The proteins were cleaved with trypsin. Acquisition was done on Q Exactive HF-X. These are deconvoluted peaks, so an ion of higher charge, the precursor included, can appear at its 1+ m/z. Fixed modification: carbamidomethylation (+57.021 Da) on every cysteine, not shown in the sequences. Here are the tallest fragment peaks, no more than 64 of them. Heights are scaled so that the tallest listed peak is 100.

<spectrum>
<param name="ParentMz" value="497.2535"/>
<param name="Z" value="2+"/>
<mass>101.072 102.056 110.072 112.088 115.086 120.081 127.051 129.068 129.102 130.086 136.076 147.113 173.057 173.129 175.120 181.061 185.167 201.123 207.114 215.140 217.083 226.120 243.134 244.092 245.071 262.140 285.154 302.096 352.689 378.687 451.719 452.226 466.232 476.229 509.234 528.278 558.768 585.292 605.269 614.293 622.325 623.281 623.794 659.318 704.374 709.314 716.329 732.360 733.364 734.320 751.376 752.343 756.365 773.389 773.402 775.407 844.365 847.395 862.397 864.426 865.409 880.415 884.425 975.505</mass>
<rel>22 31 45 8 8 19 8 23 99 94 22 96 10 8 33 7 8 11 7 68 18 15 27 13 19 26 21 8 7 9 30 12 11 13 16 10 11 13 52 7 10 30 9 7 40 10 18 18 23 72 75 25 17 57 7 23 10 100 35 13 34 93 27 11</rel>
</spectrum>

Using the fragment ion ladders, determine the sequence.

Precursor neutral mass is 992.492 Da (m/z 497.2535, charge state 2+).

Series: y; read from: C-terminus; start: water plus a proton (19.018):
y1 147.113: +128.095 = K
y2 262.140: +115.027 = D
y4 466.232: +204.092 = maybe F + G; order not shown
y5 622.325: +156.093 = R
y6 751.376: +129.051 = E
y7 880.415: +129.039 = E
Last y ion to MH+: 113.08 = L/I

The b series goes from the N-terminus, and its starting value is a proton (1.007):
b2 243.134: +242.127 = maybe E + L/I, or K + N; order not shown
b4 528.278: +285.144 = maybe E + R, or V + W; order not shown
b5 585.292: +57.014 = G
b6 732.360: +147.068 = F
b7 847.395: +115.035 = D
From the last b ion up to MH+ less water: 128.09 = K

Spectrum assigned to LEERGFDK (calc. 992.493 Da). Telling L from I takes more than these masses.

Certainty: secure, 99%
Fragment assignments: {"847.40": "b7", "129.10": "y1-H2O", "147.11": "y1", "130.09": "y1-NH3", "880.42": "y7", "751.38": "y6", "215.14": "a2", "704.37": "a6", "862.40": "y7-H2O", "102.06": "immonium E", "243.13": "b2", "262.14": "y2", "733.36": "y6-H2O", "120.08": "immonium F", "732.36": "b6", "585.29": "b5", "476.23": "RGFD internal", "466.23": "y4", "622.33": "y5", "528.28": "b4", "112.09": "immonium R-NH3"}